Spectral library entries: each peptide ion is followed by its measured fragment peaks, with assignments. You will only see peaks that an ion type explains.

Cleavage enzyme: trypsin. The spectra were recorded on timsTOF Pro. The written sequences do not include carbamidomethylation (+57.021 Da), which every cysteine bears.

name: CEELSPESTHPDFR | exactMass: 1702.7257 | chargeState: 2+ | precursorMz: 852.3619
[322.1858, 0.158] y2
[419.1168, 0.410] b3
[532.1965, 0.106] b4
[534.2650, 0.413] y4
[543.2509, 0.079] y9^2+
[619.2318, 0.203] b5
[653.3096, 0.099] y5-18
[671.3246, 0.081] y5
[843.8575, 0.530] parent-17^2+
[845.3173, 0.081] b7
[859.3985, 0.236] y7
[1033.4261, 0.087] b9
[1085.4907, 1.000] y9
[1170.4529, 0.191] b10
[1172.5177, 0.264] y10
[1285.6138, 0.093] y11
Conf.: near certain, 99%

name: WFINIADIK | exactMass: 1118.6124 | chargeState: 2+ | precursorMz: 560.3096
[375.2278, 0.151] y3
[447.2405, 0.146] b3
[657.3295, 0.161] b5-17
[673.3844, 1.000] y6
[674.3611, 0.190] b5
[786.4687, 0.738] y7
[843.4031, 0.210] b7-17
[933.5302, 0.306] y8
Conf.: near certain, 99%